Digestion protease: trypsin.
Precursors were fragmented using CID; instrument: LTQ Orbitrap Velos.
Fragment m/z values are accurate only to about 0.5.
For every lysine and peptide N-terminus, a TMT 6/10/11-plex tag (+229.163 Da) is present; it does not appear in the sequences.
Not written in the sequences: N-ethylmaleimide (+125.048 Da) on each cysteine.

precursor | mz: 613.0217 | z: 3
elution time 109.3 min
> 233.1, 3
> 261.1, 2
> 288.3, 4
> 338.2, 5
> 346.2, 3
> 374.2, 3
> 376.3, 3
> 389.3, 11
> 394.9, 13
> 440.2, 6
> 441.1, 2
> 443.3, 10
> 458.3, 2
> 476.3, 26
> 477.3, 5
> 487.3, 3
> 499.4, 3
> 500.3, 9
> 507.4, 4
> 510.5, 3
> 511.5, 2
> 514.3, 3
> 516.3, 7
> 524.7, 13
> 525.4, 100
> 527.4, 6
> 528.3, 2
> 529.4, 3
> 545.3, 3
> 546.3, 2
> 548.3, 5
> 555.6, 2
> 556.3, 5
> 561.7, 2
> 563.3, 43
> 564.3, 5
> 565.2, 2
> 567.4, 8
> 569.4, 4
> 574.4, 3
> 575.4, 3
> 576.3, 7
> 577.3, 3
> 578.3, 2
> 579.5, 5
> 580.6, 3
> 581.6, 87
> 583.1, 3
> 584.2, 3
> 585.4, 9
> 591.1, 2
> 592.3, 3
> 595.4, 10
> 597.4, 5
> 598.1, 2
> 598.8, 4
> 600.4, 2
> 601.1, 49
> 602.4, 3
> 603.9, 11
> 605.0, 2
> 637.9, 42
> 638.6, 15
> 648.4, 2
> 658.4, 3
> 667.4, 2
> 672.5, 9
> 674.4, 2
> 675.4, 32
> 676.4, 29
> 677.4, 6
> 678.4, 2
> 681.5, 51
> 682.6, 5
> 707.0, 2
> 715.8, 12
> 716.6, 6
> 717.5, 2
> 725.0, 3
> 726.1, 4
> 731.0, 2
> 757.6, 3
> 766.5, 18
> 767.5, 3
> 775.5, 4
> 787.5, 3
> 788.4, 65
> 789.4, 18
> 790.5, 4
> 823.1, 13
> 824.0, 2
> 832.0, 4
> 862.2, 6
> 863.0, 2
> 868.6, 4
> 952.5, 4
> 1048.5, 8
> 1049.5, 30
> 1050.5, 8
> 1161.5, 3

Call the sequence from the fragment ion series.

Neutral precursor mass: 1836.043 Da, from m/z 613.0217 at charge 3+.

y series, read from the C-terminus, beginning at water plus a proton (19.018):
y2 288.3: +269.3 = possibly L/I + R (order not shown)
y3 389.3: +101.0 = T
y4 476.3: +87.0 = S
y5 563.3: +87.0 = S
y6 676.4: +113.1 = L/I
y8 952.5: +276.1 = possibly E + F, or E + M(+15.99), or L/I + Y (order not shown)
y9 1049.5: +97.0 = P
Step from the final y ion to the whole peptide (MH+): 787.6 = an unassigned stretch

b-ion series, N-terminus onward, starting at 1.007 (a proton):
b? 576.3: +575.3 = an unassigned stretch
b? 675.4: +99.1 = V
b? 788.4: +113.0 = L/I
b? 1048.5: +260.1 = possibly E + M, or F + L/I, or L/I + M(+15.99), or P + Y (order not shown)

b 1048.5 plus y 952.5 differs from the neutral mass plus two protons by 162.9 = Y
b 1048.5 plus y 676.4 differs from the neutral mass plus two protons by 113.2 = L/I

These steps get as far as [gap 575.3]VLPYLLSST[gap 269.3], leaving the gaps open. Mass does not tell L from I, so L stands for either.

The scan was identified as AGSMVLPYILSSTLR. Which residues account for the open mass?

- [+229.1629]-AGSM: calculated 575.294, observed 575.3
- LR: calculated 269.185, observed 269.3
Calculated mass 1836.038 Da; observed 1836.043 Da.

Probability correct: 99%
Peak assignments: 288.3 y(2), 389.3 y(3), 394.9 b(6)(2+) or y(7)(2+), 443.3 b(7)(2+), 458.3 y(4)-18, 476.3 y(4), 477.3 y(4) M+1, 524.7 b(8)(2+), 525.4 y(9)(2+), 545.3 y(5)-18, 563.3 y(5), 564.3 y(5) M+1, 576.3 b(4), 577.3 b(4) M+1, 581.6 b(9)(2+) or y(10)(2+), 637.9 b(10)(2+), 658.4 y(6)-18, 672.5 b(11)-18(2+), 675.4 b(5), 676.4 y(6), 677.4 y(6) M+1, 681.5 b(11)(2+), 715.8 b(12)-18(2+), 766.5 b(13)-18(2+), 788.4 b(6), 823.1 b(14)-18(2+), 832.0 b(14)(2+), 952.5 y(8), 1048.5 b(8), 1049.5 y(9), 1050.5 y(9) M+1